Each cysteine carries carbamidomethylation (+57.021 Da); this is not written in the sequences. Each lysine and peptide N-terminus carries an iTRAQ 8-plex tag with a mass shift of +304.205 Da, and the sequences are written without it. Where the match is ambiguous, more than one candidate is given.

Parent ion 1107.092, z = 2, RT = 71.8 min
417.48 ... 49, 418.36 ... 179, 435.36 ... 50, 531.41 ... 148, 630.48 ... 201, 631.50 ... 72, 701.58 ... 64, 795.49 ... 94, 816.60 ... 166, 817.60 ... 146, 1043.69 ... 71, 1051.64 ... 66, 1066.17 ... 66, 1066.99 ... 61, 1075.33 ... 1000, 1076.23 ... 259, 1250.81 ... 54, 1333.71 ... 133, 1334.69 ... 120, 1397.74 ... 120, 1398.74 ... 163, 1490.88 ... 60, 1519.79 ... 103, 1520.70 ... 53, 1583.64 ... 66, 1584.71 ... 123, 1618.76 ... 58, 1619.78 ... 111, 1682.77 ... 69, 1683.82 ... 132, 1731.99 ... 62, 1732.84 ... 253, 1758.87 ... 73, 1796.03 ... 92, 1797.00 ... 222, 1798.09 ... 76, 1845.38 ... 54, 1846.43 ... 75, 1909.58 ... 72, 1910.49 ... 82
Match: IIVADAM(ox)QGQAASSDLFR [75%]
Precursor neutral mass: 2212.169 Da
Annotated peaks:
417.48 ... 49 "y3-H2O", 418.36 ... 179 "b1", 435.36 ... 50 "y3", 531.41 ... 148 "b2", 630.48 ... 201 "b3", 631.50 ... 72 "b3 13C", 701.58 ... 64 "b4", 795.49 ... 94 "y7", 816.60 ... 166 "b5", 817.60 ... 146 "n/a", 1043.69 ... 71 "n/a", 1051.64 ... 66 "y10", 1066.17 ... 66 "n/a", 1066.99 ... 61 "n/a", 1075.33 ... 1000 "n/a", 1076.23 ... 259 "n/a", 1250.81 ... 54 "n/a", 1333.71 ... 133 "n/a", 1334.69 ... 120 "n/a", 1397.74 ... 120 "y13", 1398.74 ... 163 "n/a", 1490.88 ... 60 "n/a", 1519.79 ... 103 "n/a", 1520.70 ... 53 "n/a", 1583.64 ... 66 "y15", 1584.71 ... 123 "n/a", 1618.76 ... 58 "n/a", 1619.78 ... 111 "n/a", 1682.77 ... 69 "y16", 1683.82 ... 132 "n/a", 1731.99 ... 62 "n/a", 1732.84 ... 253 "n/a", 1758.87 ... 73 "n/a", 1796.03 ... 92 "y17", 1797.00 ... 222 "n/a", 1798.09 ... 76 "n/a", 1845.38 ... 54 "n/a", 1846.43 ... 75 "n/a", 1909.58 ... 72 "n/a", 1910.49 ... 82 "n/a"

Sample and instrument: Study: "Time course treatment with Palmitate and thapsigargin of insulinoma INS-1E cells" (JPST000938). The biological source of the sample is Rattus rattus. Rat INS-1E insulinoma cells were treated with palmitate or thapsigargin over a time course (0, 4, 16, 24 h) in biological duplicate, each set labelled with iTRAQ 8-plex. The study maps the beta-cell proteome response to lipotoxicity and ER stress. Experimental condition: material: INS-1E insulinoma cells; strain: INS-1E. Protein cleavage by trypsin. Instrument: LTQ Orbitrap Velos (fragmentation by CID). Low-resolution MS/MS; allow 0.5 m/z on fragment masses.